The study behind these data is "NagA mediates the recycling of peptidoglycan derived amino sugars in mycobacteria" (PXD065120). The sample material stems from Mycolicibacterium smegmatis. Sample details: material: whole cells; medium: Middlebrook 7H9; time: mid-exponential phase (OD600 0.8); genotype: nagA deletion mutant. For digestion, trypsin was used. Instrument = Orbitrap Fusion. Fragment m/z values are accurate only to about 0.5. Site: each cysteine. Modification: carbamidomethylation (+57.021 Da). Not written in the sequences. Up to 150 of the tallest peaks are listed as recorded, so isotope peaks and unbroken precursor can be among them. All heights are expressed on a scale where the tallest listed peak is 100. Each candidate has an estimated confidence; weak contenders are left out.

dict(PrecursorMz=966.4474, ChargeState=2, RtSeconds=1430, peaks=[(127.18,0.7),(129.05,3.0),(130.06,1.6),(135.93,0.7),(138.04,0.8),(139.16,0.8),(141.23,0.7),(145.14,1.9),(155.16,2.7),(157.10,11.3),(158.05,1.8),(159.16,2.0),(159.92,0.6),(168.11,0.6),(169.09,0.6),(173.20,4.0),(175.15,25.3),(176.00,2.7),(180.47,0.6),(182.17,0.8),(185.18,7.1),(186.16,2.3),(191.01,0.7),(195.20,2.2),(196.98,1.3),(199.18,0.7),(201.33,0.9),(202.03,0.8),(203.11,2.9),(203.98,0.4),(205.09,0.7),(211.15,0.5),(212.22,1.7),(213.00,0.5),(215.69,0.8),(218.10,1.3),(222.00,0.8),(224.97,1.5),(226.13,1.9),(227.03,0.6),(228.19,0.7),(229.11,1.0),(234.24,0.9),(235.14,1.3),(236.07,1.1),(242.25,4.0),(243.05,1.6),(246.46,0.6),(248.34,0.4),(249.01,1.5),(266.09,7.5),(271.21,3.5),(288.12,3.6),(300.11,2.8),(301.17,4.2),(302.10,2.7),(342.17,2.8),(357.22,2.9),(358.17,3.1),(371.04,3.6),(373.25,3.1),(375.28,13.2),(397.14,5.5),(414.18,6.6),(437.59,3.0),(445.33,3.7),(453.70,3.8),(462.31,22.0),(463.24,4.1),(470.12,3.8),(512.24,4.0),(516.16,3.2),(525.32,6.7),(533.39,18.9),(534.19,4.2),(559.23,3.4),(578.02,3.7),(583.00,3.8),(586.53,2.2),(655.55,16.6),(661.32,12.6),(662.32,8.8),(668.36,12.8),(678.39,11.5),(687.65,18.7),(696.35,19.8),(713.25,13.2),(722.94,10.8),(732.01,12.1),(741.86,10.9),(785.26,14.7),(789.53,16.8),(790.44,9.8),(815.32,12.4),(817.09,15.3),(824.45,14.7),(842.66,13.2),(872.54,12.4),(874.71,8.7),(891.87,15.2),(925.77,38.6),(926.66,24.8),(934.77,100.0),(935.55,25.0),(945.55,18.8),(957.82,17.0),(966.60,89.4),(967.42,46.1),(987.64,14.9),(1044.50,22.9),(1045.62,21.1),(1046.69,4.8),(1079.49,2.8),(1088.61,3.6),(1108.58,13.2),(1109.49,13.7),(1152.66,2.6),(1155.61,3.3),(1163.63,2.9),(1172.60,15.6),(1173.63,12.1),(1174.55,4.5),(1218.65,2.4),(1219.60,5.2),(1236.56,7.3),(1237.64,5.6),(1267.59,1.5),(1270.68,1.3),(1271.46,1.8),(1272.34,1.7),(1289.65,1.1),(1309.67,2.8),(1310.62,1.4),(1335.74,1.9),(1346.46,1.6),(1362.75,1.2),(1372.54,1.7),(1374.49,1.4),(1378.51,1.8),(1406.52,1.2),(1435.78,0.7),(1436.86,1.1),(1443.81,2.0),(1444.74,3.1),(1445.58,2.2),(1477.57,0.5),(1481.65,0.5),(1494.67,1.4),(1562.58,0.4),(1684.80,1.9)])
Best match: ALDSGDHQTAM(+15.99)QQASSIR
Certainty: very strong, 99%
Theoretical neutral mass: 1930.8803 Da
Error: -0.0 ppm
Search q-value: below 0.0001
Protein match: Cysteine--tRNA ligase (cysS, A0R558)
Residues: 379-396
Organism: Mycolicibacterium smegmatis
Observed mass: 1930.880 Da
Residues the ladder does not order: A1-L2, S4-D6, T9-M11, S16-I17
Matched peaks:
175.15 y1
375.28 y3
462.31 y4
533.39 y5
661.32 y6
789.53 y7
1108.58 y10
1236.56 y11
687.65 y12++
817.09 y15++
874.71 y16++
185.18 b2
300.11 b3
559.23 b6
696.35 b7
824.45 b8
271.21 y2-NH3
357.22 y3-H2O
445.33 y4-NH3
1218.65 y11-H2O
1219.60 y11-NH3
678.39 b7-H2O
668.36 a7
157.10 y1-H2O or a2
957.82 prec-H2O++
463.24 y4 iso1
534.19 y5 iso1
790.44 y7 iso1
1237.64 y11 iso1